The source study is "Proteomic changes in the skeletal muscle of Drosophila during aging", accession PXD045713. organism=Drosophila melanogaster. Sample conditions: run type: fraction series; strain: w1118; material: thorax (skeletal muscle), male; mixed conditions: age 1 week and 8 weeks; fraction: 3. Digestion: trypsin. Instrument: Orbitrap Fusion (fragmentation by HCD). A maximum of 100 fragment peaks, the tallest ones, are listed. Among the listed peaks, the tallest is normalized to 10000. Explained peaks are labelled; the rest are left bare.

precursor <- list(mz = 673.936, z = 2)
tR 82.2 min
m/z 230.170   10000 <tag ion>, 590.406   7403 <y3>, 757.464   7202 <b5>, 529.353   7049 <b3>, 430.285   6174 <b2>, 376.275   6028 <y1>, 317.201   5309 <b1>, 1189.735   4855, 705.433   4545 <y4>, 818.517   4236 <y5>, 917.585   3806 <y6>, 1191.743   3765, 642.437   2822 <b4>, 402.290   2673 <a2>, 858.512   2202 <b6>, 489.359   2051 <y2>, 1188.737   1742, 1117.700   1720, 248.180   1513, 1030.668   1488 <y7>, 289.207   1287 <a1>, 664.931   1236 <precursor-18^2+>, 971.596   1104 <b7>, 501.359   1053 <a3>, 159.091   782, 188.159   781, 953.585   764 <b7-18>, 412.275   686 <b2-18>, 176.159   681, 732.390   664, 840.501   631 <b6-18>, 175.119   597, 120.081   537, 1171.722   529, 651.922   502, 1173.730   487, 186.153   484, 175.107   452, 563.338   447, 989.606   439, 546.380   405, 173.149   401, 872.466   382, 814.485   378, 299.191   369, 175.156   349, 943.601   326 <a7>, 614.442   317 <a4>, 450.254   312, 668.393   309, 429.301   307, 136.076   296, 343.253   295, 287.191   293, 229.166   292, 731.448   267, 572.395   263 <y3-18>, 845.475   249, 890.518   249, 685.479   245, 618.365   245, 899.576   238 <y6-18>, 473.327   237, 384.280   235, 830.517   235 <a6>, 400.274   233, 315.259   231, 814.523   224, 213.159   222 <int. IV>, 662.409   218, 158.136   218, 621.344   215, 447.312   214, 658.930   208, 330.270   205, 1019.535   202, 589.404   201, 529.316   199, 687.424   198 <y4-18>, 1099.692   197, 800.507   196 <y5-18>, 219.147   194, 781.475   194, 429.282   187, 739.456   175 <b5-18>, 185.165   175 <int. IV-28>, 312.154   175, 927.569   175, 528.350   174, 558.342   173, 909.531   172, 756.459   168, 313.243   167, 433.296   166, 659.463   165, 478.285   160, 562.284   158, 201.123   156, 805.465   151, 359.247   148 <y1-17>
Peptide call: (+229.16)-SIVIDTLK(+229.16)
Assignment confidence: 99%
Alternatives: -
PTMs: a TMT 6/10/11-plex tag on the N-terminus and a TMT 6/10/11-plex tag on K8
Elemental formula: C56[13C]8H113N11[15N]2O17
Share of listed intensity explained: 72%
Bonds covered: 7 of 7
Protein: 26S proteasome non-ATPase regulatory subunit 2 (Rpn1, Q9VW54)
Residues: 491-498
Organism: Drosophila melanogaster
Precursor neutral mass: 1345.857 Da